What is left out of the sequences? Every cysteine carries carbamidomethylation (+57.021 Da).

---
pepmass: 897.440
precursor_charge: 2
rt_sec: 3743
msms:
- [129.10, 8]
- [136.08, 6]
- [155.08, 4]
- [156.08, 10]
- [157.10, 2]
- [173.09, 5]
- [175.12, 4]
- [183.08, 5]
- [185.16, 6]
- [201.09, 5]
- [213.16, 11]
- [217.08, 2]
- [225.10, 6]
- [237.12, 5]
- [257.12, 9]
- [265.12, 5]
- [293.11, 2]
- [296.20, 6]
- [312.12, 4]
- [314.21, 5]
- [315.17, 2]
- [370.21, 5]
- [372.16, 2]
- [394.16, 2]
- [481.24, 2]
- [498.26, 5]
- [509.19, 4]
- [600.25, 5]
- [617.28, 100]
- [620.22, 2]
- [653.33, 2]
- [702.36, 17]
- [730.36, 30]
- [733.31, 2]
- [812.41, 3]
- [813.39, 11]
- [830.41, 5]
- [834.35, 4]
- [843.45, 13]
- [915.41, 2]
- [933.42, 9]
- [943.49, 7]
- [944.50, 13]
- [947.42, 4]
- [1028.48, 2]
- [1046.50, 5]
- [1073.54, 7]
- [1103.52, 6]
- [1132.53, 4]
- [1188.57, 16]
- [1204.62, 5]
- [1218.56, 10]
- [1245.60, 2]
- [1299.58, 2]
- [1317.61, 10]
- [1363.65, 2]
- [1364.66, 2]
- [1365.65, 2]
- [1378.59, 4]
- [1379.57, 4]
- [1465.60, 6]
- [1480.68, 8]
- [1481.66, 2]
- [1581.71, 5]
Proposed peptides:
1. VLTYEDETIIPGQCR | 0.99
Formula: C77H124N20O27S
Calculated monoisotopic mass: 1792.8666 Da
Explained intensity: 60%
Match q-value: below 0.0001
Protein match: Uncharacterized protein (A0A7M7LJY4)
Residues: 49-63
Organism: Nasonia vitripennis
Measured neutral mass: 1792.865 Da
Order not fixed by the main ion series: V1-L2, P11-C14
Fragment assignments: {"imm Y": 136.08, "PG internal": 155.08, "y1": 175.12, "a2": 185.16, "b2": 213.16, "TY-28 internal": 237.12, "TY internal": 265.12, "YE internal": 293.11, "b3-18": 296.20, "b3": 314.21, "TYE internal": 394.16, "TYED internal": 509.19, "y5-17": 600.25, "y5": 617.28, "y6": 730.36, "y7": 843.45, "b8-18": 933.42, "y8": 944.50, "b9-18": 1046.50, "y9": 1073.54, "y10": 1188.57, "y11": 1317.61, "y12": 1480.68, "y13": 1581.71}

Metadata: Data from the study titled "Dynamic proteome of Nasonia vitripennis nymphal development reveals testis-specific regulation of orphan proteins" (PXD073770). Source organism: Nasonia vitripennis. Proteins were subjected to digestion with trypsin. Instrument: Q Exactive HF.